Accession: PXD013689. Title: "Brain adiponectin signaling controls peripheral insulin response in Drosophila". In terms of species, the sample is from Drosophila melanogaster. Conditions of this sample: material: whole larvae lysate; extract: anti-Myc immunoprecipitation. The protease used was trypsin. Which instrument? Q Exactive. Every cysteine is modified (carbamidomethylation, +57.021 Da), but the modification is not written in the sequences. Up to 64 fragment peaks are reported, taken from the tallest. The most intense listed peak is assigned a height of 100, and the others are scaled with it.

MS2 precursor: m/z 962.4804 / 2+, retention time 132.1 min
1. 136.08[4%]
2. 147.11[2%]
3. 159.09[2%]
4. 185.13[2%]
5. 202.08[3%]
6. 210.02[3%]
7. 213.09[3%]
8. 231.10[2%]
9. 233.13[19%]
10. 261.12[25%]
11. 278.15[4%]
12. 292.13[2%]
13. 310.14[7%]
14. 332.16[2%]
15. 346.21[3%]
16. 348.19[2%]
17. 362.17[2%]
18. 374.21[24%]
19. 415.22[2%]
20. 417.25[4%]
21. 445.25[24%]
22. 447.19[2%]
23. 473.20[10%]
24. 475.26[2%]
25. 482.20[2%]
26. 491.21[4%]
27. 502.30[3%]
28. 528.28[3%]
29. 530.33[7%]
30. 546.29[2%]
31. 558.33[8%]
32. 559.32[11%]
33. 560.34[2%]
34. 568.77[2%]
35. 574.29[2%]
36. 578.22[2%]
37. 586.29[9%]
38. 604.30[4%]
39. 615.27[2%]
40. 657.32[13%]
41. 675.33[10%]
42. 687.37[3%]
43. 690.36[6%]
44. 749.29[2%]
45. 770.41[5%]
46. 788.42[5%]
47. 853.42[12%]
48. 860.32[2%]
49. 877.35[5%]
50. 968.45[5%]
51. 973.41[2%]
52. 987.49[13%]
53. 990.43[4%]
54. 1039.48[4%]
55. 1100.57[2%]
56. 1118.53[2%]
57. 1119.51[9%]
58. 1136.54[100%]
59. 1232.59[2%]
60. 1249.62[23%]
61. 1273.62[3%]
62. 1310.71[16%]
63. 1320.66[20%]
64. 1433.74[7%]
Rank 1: ETPYLALPADYMGNQLK
How sure: confident
Mods: none; Chemical formula: C87H134N20O27S; Calculated monoisotopic mass: 1922.9448 Da; Mass error: +0.8 ppm; Bonds covered: 12 of 16; Protein: Terribly reduced optic lobes, isoform BD (trol, A0ACD4DAU3); Residues the ladder does not order: E1-T2, P3-Y4, N14-L16
Peak assignments: 136.08 is Y immonium, 147.11 is y_1, 185.13 is int. LA, 213.09 is b_2-H2O, 231.10 is b_2, 233.13 is int. PY-CO, 261.12 is int. PY, 310.14 is b_3-H2O, 348.19 is int. YLA, 362.17 is int. TPY, 374.21 is int. PYL, 447.19 is int. PADY, 473.20 is b_4-H2O, 475.26 is int. TPYL, 491.21 is b_4, 502.30 is y_4, 558.33 is int. PYLAL, 559.32 is y_5, 568.77 is y_10++, 578.22 is int. PADYM, 586.29 is b_5-H2O, 604.30 is b_5, 657.32 is b_6-H2O, 675.33 is b_6, 690.36 is y_6, 770.41 is b_7-H2O, 788.42 is b_7, 853.42 is y_7, 968.45 is y_8, 1039.48 is y_9, 1118.53 is y_10-H2O, 1119.51 is y_10-NH3, 1136.54 is y_10, 1232.59 is y_11-NH3, 1249.62 is y_11, 1320.66 is y_12, 1433.74 is y_13